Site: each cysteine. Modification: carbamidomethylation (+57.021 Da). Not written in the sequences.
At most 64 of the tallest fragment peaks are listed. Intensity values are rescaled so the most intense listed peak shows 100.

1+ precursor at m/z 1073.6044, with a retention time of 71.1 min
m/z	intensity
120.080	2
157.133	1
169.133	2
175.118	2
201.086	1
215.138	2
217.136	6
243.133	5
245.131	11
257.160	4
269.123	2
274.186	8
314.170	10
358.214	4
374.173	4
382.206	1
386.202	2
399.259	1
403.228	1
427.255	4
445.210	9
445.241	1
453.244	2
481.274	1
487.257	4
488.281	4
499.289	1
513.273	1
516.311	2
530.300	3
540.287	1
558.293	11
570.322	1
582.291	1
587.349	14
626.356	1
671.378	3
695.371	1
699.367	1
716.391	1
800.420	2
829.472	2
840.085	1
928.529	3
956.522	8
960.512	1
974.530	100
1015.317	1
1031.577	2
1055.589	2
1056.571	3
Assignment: IMLEALERV
Chance of being right: 0.99
Not ruled out: none found
Mods: none; Elemental formula: C47H84N12O14S; Precursor error: +1.9 ppm; Bond coverage: 8 of 8
Matched peaks:
  587.35 y5
  558.29 b5
  245.13 b2
  314.17 internal LEA
  445.21 internal MLEA
  956.52 b8
  274.19 y2
  217.14 a2
  487.26 b4
  374.17 internal MLE
  427.26 internal LEAL
  358.21 b3
  671.38 b6
  530.30 a5
  928.53 a8
  1056.57 precursor-17
  1055.59 precursor-18
  800.42 b7
  516.31 y4
  829.47 y7
  960.51 y8
  499.29 y4-17
  699.37 y6-17
  716.39 y6
  403.23 y3
  540.29 b5-18
  570.32 y5-17

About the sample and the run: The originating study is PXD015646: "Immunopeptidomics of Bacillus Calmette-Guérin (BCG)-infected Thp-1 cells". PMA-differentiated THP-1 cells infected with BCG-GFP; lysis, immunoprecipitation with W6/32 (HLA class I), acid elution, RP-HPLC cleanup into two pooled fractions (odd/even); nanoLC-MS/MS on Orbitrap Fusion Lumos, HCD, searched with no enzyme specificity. The sample: organism: Homo sapiens infected with Mycobacterium bovis BCG; strain: THP-1; material: macrophage-like cells (PMA-differentiated); treatment: infection with BCG-GFP; extract: HLA class I-bound peptides (W6/32 immunoprecipitation); fraction: pooled odd HPLC fractions. The peptides went into the measurement without being digested by a protease. Spectra from Orbitrap Fusion Lumos.